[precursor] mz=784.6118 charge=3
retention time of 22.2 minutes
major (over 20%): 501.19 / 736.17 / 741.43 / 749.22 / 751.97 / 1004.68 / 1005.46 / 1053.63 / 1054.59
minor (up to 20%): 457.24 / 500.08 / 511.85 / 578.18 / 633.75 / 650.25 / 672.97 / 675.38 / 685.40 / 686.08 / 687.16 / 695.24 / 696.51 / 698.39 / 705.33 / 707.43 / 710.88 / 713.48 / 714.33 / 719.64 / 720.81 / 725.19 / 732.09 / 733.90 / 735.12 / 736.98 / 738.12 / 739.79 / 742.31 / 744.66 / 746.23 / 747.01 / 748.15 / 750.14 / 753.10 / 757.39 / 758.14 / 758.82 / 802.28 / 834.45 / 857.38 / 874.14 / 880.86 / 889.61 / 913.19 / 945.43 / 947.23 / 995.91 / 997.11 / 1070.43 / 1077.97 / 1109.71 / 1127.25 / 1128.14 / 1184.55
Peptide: VFDDES[Phospho]DEKEDEEY[Phospho]ADEK
Confidence in the match: high
Monoisotopic mass: 2350.7927 Da; Intensity explained: 26%; Cleavages seen: 5 of 17; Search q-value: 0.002
Assigned peaks: y5 at 705.33; y6 at 834.45; y15 2+ at 995.91; y16 2+ at 1053.63; b11 2+ at 695.24; y16-H3PO4 2+ at 1004.68; b12-H3PO4 2+ at 710.88; a5 at 578.18; p-H3PO4 3+ at 751.97

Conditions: Organism(s): Homo sapiens. Digestion enzyme: trypsin. Which instrument and fragmentation? LTQ Orbitrap Velos and CID. Fragment masses are of low resolution, good to about 0.5 m/z.